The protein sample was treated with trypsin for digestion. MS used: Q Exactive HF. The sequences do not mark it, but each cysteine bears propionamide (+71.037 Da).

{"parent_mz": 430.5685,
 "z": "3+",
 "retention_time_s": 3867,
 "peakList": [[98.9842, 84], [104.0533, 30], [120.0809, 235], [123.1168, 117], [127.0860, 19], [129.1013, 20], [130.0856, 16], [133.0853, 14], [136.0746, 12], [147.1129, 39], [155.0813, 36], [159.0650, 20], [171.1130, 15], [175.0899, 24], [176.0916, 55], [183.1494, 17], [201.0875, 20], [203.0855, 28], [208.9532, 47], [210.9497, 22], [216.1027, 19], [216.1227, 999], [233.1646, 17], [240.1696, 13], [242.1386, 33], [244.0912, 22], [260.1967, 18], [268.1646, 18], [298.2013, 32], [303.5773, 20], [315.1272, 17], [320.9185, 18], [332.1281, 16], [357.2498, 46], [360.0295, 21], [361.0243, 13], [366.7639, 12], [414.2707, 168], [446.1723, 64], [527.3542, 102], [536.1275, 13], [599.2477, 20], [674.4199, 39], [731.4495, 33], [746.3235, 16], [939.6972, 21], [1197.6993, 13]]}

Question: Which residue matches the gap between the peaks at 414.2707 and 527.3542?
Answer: The observed gap, 113.0835, agrees with the residue mass of leucine or isoleucine (L/I), 113.0841.

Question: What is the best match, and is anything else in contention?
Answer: {"MAENLGFLGPLK": "99%"}

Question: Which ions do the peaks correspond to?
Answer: M immonium at 104.0533; F immonium at 120.0809; y1-H2O at 129.1013; y1-NH3 at 130.0856; y1 at 147.1129; a2 at 175.0899; b2 at 203.0855; y2 at 260.1967; internal LGP at 268.1646; internal AEN at 315.1272; b3 at 332.1281; y3 at 357.2498; y4 at 414.2707; b4 at 446.1723; y5 at 527.3542; b6-NH3 at 599.2477; y6 at 674.4199; y7 at 731.4495; b7-NH3 at 746.3235